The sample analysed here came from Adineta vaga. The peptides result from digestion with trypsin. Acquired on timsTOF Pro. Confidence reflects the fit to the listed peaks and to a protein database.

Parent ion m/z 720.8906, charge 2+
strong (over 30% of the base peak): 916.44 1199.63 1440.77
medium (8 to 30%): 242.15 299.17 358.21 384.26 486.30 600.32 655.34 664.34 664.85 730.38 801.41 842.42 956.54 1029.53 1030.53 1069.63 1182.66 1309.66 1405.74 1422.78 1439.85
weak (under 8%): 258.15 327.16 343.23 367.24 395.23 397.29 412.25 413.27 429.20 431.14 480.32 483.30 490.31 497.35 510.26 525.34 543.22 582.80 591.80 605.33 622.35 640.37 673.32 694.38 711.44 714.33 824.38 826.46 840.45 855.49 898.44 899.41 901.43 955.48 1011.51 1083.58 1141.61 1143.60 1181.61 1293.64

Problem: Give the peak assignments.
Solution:
parent: 1440.77
y11: 1199.63
y8: 916.44
y9 iso1: 1030.53
y12-H2O: 1309.66
y11^2: 600.32
y3: 358.21
y7: 801.41
y9: 1029.53
b3: 299.17
a4: 384.26
b2: 242.15
y4: 486.30
y12^2 iso1: 664.85
y12-H2O^2: 655.34
y12^2: 664.34
y6: 730.38
b4: 412.25
y11-H2O: 1181.61
b5: 525.34
y9-H2O: 1011.51
b6: 640.37
y8-NH3: 899.41
b6-H2O: 622.35
internal DAED: 431.14
a5: 497.35
b4-NH3: 395.23
b7-NH3: 694.38
y8-H2O: 898.44
b8: 840.45
b10: 1083.58
y11-NH3^2: 591.80
b9: 955.48
internal LDAE: 429.20

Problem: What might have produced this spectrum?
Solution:
* LQGLLDAEDKPNK: 99%